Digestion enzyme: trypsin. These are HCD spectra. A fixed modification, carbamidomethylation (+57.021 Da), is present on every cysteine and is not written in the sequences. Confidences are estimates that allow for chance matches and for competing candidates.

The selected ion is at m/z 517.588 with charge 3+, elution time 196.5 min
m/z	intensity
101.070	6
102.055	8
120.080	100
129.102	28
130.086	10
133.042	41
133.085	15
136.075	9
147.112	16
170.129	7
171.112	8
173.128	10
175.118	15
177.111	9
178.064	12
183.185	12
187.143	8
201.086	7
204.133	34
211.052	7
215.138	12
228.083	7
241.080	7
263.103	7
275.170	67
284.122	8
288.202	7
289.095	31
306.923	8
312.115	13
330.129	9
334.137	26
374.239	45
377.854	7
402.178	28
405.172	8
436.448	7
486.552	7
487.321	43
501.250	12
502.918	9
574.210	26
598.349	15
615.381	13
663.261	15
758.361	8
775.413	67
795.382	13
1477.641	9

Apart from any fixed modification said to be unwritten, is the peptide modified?
The answer is no.

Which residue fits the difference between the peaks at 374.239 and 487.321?
Measured gap 113.082 versus residue mass 113.084: a match to leucine or isoleucine (L/I).

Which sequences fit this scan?
EEAFDAICQLVAGK
Conf.: 0.99
Alternatives: none found

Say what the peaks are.
| m/z | ion |
|---|---|
| 120.08 | F immonium |
| 775.41 | y7 |
| 275.17 | y3 |
| 374.24 | y4 |
| 487.32 | y5 |
| 133.04 | C(cam) immonium |
| 204.13 | y2 |
| 289.10 | int CQ |
| 129.10 | y1-H2O |
| 402.18 | int ICQ |
| 334.14 | int AFD |
| 574.21 | b5-H2O |
| 147.11 | y1 |
| 598.35 | y6-NH3 |
| 663.26 | b6 |
| 615.38 | y6 |
| 312.12 | b3-H2O |
| 501.25 | int CQLV |
| 130.09 | y1-NH3 |
| 330.13 | b3 |
| 171.11 | int VA |
| 102.06 | a1 |
| 201.09 | int EA |
| 241.08 | b2-H2O |
| 263.10 | int FD |
| 101.07 | Q immonium |

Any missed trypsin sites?
No, none.

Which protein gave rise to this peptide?
Tubulin polymerization-promoting protein family member 3 (TPPP3, Q9BW30), residues 93 to 106.